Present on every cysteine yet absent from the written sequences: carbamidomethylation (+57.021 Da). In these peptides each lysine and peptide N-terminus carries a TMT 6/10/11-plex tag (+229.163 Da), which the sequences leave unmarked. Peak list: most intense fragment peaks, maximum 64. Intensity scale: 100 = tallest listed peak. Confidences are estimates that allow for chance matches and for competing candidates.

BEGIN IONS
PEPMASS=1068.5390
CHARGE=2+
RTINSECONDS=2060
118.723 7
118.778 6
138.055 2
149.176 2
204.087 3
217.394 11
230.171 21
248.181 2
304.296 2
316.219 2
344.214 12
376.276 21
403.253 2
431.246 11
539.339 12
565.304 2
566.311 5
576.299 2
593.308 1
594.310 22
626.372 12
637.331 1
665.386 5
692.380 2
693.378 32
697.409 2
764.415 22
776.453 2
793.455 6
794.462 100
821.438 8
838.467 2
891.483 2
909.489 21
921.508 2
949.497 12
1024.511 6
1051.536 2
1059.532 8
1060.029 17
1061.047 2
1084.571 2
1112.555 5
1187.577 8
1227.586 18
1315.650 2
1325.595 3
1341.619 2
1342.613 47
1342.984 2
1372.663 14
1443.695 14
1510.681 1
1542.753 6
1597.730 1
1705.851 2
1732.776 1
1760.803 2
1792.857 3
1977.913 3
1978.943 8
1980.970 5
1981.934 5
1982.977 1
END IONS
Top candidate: NSYVAGQYDDPASYK
Probability correct: 99%
Could also be: -
PTMs: only the fixed ones
Molecular formula: C90[13C]8H144N20[15N]2O31
Calculated monoisotopic mass: 2135.0577 Da
Precursor error: +2.7 ppm
Bonds covered: 14 of 14
Protein's organism: Rattus norvegicus
Neutral mass: 2135.063 Da
Assigned peaks:
230.171: cleaved tag
316.219: a1
344.214: b1
376.276: y1
403.253: a2
431.246: b2
539.339: y2
566.311: a3
576.299: b3-H2O
594.310: b3
626.372: y3
665.386: a4
693.378: b4
697.409: y4
764.415: b5
776.453: y5-H2O
794.462: y5
821.438: b6
891.483: y6-H2O
909.489: y6
949.497: b7
1024.511: y7
1059.532: p-H2O^2+
1060.029: p-NH3^2+
1084.571: a8
1112.555: b8
1187.577: y8
1227.586: b9
1315.650: y9
1325.595: b10-NH3
1342.613: b10
1372.663: y10
1443.695: y11
1542.753: y12
1597.730: b13
1760.803: b14
1792.857: y14

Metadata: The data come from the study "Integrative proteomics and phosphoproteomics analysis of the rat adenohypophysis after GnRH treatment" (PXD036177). The material is from Rattus norvegicus. Experimental condition: material: adenohypophysis; multiplexed conditions: negative control and GnRH (gonadorelin) treated. The protease here was trypsin. Fragmentation by HCD; spectra measured on Q Exactive HF.